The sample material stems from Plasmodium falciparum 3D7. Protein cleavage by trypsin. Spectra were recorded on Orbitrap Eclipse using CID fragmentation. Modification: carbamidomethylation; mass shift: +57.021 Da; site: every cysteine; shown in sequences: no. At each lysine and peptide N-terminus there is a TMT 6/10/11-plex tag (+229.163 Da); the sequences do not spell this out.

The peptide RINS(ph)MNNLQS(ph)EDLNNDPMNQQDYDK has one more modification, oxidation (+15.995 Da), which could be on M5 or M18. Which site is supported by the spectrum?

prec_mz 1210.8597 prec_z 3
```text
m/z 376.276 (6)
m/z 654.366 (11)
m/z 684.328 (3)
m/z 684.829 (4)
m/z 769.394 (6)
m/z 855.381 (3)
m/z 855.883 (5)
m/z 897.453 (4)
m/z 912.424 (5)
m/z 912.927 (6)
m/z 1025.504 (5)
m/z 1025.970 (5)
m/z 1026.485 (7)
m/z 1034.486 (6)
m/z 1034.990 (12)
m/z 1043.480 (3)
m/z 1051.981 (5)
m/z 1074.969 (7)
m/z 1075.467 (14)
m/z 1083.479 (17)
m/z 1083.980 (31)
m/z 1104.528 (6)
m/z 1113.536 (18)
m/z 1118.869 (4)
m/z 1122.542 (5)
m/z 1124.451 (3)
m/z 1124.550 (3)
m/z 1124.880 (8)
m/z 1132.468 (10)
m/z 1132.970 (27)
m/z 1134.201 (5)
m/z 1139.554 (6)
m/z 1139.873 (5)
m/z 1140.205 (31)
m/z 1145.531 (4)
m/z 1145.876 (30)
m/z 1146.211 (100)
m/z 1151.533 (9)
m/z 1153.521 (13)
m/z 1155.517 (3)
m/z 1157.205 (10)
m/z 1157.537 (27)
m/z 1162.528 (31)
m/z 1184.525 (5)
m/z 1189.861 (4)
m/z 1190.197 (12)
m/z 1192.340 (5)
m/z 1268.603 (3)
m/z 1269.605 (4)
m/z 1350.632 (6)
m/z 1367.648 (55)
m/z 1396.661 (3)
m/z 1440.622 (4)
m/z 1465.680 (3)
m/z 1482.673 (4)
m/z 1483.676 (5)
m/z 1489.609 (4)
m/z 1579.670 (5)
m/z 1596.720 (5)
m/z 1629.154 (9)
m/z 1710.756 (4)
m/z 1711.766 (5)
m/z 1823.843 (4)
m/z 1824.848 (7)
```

The site is M5, and the peptide is written RINS(ph)M(ox)NNLQS(ph)EDLNNDPMNQQDYDK. The fragment evidence, y12^2 at 855.883, b16^2 at 1132.468 and y9 at 1367.648, agrees with M5 but not with M18.

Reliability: confident, 99%
Fragment matches: y1 = 376.276, y3 = 654.366, y4 = 769.394, y5 = 897.453, y6 = 1025.504, y7 = 1139.554, y9 = 1367.648, y9^2 = 684.328, y10 = 1482.673, y11 = 1596.720, y12 = 1710.756, y12^2 = 855.883, y13 = 1823.843, y13^2 = 912.424, b7 = 1155.517, b8 = 1268.603, b9 = 1396.661, b16^2 = 1132.468, y9-NH3 = 1350.632, b10-H3PO4 = 1465.680, b12-H3PO4^2 = 855.381, b15-H3PO4^2 = 1025.970, b16-H3PO4^2 = 1083.479, y9^2 M+1 = 684.829, y13^2 M+1 = 912.927, b16-H3PO4^2 M+1 = 1083.980, b16^2 M+1 = 1132.970, b8 M+1 = 1269.605, y10 M+1 = 1483.676, y12 M+1 = 1711.766, y13 M+1 = 1824.848